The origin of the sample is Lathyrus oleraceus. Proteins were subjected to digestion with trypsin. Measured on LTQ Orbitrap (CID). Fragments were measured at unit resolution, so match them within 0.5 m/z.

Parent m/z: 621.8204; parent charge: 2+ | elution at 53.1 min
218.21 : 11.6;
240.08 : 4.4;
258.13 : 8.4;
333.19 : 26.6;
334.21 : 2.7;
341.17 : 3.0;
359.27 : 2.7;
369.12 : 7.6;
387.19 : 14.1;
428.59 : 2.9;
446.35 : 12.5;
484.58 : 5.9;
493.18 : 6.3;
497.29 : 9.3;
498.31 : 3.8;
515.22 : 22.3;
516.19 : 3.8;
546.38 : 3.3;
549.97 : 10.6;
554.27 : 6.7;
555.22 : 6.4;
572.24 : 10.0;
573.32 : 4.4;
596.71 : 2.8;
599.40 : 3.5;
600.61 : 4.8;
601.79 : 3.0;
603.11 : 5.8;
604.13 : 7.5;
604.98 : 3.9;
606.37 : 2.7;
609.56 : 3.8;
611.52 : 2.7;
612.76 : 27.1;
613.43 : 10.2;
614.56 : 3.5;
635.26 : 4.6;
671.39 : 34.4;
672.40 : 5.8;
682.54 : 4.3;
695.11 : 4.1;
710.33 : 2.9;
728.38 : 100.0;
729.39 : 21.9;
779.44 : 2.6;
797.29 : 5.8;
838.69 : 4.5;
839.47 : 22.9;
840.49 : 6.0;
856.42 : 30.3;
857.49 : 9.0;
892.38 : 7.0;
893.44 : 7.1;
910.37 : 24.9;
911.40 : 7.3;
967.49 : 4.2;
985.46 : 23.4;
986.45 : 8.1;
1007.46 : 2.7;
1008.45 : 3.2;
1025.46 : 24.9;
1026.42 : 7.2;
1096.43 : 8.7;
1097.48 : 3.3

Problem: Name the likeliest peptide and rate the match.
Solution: {"SGIEQGPQIDAK": 0.99}

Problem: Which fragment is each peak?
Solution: [(728.38, "y(7)"), (671.39, "y(6)"), (856.42, "y(8)"), (612.76, "precursor-H2O++"), (333.19, "y(3)"), (910.37, "b(9)"), (1025.46, "b(10)"), (985.46, "y(9)"), (839.47, "y(8)-NH3"), (515.22, "b(5)"), (729.39, "y(7) M+1"), (387.19, "b(4)"), (446.35, "y(4)"), (218.21, "y(2)"), (549.97, "y(10)++"), (572.24, "b(6)"), (497.29, "b(5)-H2O"), (857.49, "y(8) M+1"), (1096.43, "b(11)"), (258.13, "b(3)"), (986.45, "y(9) M+1"), (369.12, "b(4)-H2O"), (911.40, "b(9) M+1"), (1026.42, "b(10) M+1"), (893.44, "b(9)-NH3"), (892.38, "b(9)-H2O"), (554.27, "b(6)-H2O"), (493.18, "y(9)++"), (840.49, "y(8)-NH3 M+1"), (797.29, "b(8)"), (672.40, "y(6) M+1"), (240.08, "b(3)-H2O"), (573.32, "b(6) M+1"), (967.49, "y(9)-H2O"), (516.19, "b(5) M+1"), (1097.48, "b(11) M+1"), (1008.45, "b(10)-NH3"), (710.33, "y(7)-H2O"), (1007.46, "b(10)-H2O"), (779.44, "b(8)-H2O")]

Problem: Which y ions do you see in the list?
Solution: y2, y3, y4, y6, y7, y8, y9 and y10.